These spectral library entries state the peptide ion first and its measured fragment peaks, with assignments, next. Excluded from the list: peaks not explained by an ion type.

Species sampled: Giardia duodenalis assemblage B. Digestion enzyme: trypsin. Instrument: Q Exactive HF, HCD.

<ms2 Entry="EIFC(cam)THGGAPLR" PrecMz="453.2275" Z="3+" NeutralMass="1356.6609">
<productMz>102.0554 110.0717 120.0809 133.0429 158.0923 175.1191 215.1391 354.2011 404.7265 484.7409 558.2792 570.3360 707.3896 791.4101 808.4366</productMz>
<rel_int>305 554 999 81 75 581 255 313 125 311 154 334 128 186 112</rel_int>
<assignment>"a(1)" "imm H" "imm F" "imm C(cam)" "y(1)-17" "y(1)" "a(2)" "y(7)^2+" "y(8)^2+" "y(9)^2+" "y(10)^2+" "y(6)" "y(7)" "y(8)-17" "y(8)"</assignment>
</ms2>
Match confidence: firm, 99%

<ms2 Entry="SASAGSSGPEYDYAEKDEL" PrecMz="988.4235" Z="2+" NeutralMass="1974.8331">
<productMz>136.0753 145.0603 159.0764 198.0874 201.0866 216.0974 217.0812 227.1024 228.0975 240.1338 243.1341 244.1292 245.0771 246.1082 258.1434 284.1234 299.1347 303.1291 317.1449 355.1606 356.1565 373.1737 374.1664 390.1671 443.1864 444.2067 461.1963 479.1787 502.2167 504.2668 505.1920 530.2183 573.2482 587.2433 605.2497 615.2983 633.3107 677.2905 686.3084 704.3458 867.4089 982.4352 1145.4871 1274.5239 1353.5752 1371.5909 1410.5962 1428.6176 1515.6505 1602.6832 1659.6936</productMz>
<rel_int>88 85 854 166 155 246 84 176 999 284 199 135 229 598 82 92 629 160 111 82 368 227 187 224 256 126 149 112 160 856 206 137 144 194 99 134 639 86 197 675 736 499 392 85 110 784 89 877 685 290 692</rel_int>
<assignment>"imm Y" "internal GS" "b(2)" "internal SAG-18" "internal AE" "internal SAG" "internal DE-28" "internal PE" "b(3)-18" "internal EK-18" "y(2)-18" "internal KD" "internal DE" "b(3)" "internal EK" "internal GPE" "b(4)-18" "internal SAGS" "b(4)" "internal EKD-18" "b(5)-18" "internal EKD" "b(5)" "internal PEY" "b(6)-18" "internal AEKD" "b(6)" "internal DYAE" "internal EKDE" "y(4)" "internal PEYD" "b(7)-18" "y(9)^2+" "b(8)-18" "b(8)" "y(5)-18" "y(5)" "y(11)-18^2+" "y(11)^2+" "y(6)" "y(7)" "y(8)" "y(9)" "y(10)" "y(11)-18" "y(11)" "y(12)-18" "y(12)" "y(13)" "y(14)" "y(15)"</assignment>
</ms2>
Match confidence: firm, 99%

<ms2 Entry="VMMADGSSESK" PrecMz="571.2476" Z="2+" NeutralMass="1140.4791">
<productMz>84.0449 84.0814 88.0400 102.0552 104.0533 129.1024 130.0865 147.1127 203.1211 216.1362 231.1167 234.1444 594.2733 691.2869 709.3008 780.3327 911.3765</productMz>
<rel_int>193 484 115 141 197 999 212 482 677 61 382 88 159 62 162 254 413</rel_int>
<assignment>"imm E-18" "imm K-17" "imm D" "imm E" "imm M" "y(1)-18" "y(1)-17" "y(1)" "a(2)" "y(2)-18" "b(2)" "y(2)" "y(6)" "y(7)-18" "y(7)" "y(8)" "y(9)"</assignment>
</ms2>
Match confidence: firm, 99%

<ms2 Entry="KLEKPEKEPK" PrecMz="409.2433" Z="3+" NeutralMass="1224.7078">
<productMz>86.0971 101.1077 102.0556 129.1025 130.0870 147.1130 225.1589 226.1551 244.1658 355.1984 364.2030 371.2318 403.5686 419.2440 428.2521 482.7751 483.2702 483.7690 484.2394 491.7820 492.7738 501.3004 540.3110 540.8049 549.3141 612.3351 709.3853 727.3989</productMz>
<rel_int>203 46 43 999 77 149 24 78 274 86 29 20 178 28 57 27 46 48 84 32 26 27 24 31 146 32 21 133</rel_int>
<assignment>"imm L/I" "a(1)" "imm E" "y(1)-18" "y(1)-17" "y(1)" "b(2)-17" "y(2)-18" "y(2)" "y(3)-18" "y(6)^2+" "b(3)" "precursor-17^3+" "y(7)-18^2+" "y(7)^2+" "b(8)-18^2+" "b(8)-17^2+" "y(8)-18^2+" "internal EKPE" "b(8)^2+" "y(8)^2+" "y(4)" "b(9)^2+" "y(9)-17^2+" "y(9)^2+" "y(5)-18" "y(6)-18" "y(6)"</assignment>
</ms2>
Match confidence: firm, 99%

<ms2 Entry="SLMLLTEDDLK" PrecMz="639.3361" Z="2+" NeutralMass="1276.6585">
<productMz>102.0553 104.0533 129.1023 130.0862 147.1129 173.1284 183.1128 187.1439 197.1287 199.1802 201.1232 215.1391 217.1369 227.1759 245.1322 260.1967 314.1530 332.1635 358.2155 375.2232 417.2555 427.2388 445.2466 461.1514 490.2503 601.2822 619.2942 702.3243 720.3394 815.4100 833.4254 928.4964 946.5089 1077.5497</productMz>
<rel_int>56 477 438 82 161 999 30 67 38 39 858 159 295 54 221 192 45 448 52 84 28 51 88 82 126 26 130 31 517 69 632 42 411 230</rel_int>
<assignment>"imm E" "imm M" "y(1)-18" "y(1)-17" "y(1)" "a(2)" "b(2)-18" "internal LT-28" "internal LT-18" "internal LL-28" "b(2)" "internal LT" "internal LM-28" "internal LL" "internal LM" "y(2)" "b(3)-18" "b(3)" "internal LML" "y(3)" "a(4)" "b(4)-18" "b(4)" "internal TEDD" "y(4)" "y(5)-18" "y(5)" "y(6)-18" "y(6)" "y(7)-18" "y(7)" "y(8)-18" "y(8)" "y(9)"</assignment>
</ms2>
Match confidence: firm, 99%